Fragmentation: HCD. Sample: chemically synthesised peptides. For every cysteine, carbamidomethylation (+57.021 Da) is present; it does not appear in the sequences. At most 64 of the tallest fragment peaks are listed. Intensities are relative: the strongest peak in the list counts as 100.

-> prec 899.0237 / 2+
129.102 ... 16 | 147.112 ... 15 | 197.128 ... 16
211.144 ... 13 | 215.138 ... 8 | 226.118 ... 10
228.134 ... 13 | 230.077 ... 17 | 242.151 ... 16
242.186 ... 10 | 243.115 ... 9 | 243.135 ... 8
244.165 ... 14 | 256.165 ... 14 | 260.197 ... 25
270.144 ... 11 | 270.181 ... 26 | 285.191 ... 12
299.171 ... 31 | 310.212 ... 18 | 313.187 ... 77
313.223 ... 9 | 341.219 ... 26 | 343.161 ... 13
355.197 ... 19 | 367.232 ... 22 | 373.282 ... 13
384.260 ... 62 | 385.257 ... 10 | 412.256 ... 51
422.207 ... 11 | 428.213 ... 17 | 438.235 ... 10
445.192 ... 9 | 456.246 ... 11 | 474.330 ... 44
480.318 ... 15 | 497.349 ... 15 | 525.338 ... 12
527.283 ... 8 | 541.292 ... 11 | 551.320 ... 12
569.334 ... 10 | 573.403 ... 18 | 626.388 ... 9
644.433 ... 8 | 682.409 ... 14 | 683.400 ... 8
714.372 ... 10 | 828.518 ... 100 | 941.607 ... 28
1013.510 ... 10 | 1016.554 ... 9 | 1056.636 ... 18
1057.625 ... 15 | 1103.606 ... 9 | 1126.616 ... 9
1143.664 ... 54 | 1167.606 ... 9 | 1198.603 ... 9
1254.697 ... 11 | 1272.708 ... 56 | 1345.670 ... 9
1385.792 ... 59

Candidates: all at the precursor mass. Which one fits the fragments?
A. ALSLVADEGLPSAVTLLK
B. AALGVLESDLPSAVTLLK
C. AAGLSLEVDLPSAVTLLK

Candidate B, AALGVLESDLPSAVTLLK.

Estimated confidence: 99%
Explained peaks: y1-H2O 129.10, y1 147.11, int TL-H2O 197.13, int LP 211.14, int TL 215.14, int ALG 242.15, y2-H2O 242.19, int LE 243.14, b3 256.17, y2 260.20, int LGV 270.18, a4 285.19, b4 313.19, int ALGV 341.22, int PSAV 355.20, y3 373.28, a5 384.26, b5 412.26, int LESD 445.19, int PSAVT 456.25, y4 474.33, a6 497.35, b6 525.34, y5 573.40, y6 644.43, y8 828.52, y9 941.61, y10 1056.64, y11 1143.66, y12-H2O 1254.70, y12 1272.71, y13 1385.79